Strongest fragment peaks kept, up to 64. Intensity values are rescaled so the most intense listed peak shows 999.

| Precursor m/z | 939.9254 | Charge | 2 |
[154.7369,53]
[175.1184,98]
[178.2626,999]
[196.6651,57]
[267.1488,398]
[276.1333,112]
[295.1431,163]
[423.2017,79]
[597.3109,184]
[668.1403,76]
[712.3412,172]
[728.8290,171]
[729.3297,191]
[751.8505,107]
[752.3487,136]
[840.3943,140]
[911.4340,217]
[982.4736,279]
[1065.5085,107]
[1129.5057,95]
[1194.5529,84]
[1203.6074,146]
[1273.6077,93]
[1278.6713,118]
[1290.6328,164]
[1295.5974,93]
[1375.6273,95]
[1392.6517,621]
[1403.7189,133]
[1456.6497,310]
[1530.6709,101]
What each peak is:
y1 +R	175.1184
y4 +FFQ	597.3109
y5 +D	712.3412
y6 +Q	840.3943
y7 +A	911.4340
y8 +A	982.4736
y9 +M(ox)	1129.5057
y12 +PTE	1456.6497
y12++	728.8290
b2 +FF	295.1431
b3 +Q	423.2017
y9-CH4SO	1065.5085
y10-CH4SO	1194.5529
y11-CH4SO	1295.5974
y12-CH4SO	1392.6517
a2	267.1488
y12++ M+1	729.3297
Peptide call: FFQPTEM(ox)AAQDFFQR
Confidence in the match: secure
Mods: oxidation on M7; Calculated mass: 1877.8407 Da; Explained intensity: 59%; Cleavages seen: 9 of 14; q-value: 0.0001; Protein match: AP-2 complex subunit alpha (AP2A1, A0A2I3LTA7); Residues: 864-878; Observed mass: 1877.836 Da; Residues whose order the peaks leave open: P4-E6, F12-Q14

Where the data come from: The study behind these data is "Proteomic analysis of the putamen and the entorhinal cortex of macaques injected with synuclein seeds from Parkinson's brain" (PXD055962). Sample conditions: organism: Papio (baboon). Cleaved with trypsin. The mass spectrometer used was Orbitrap Fusion Lumos, with HCD as the fragmentation method.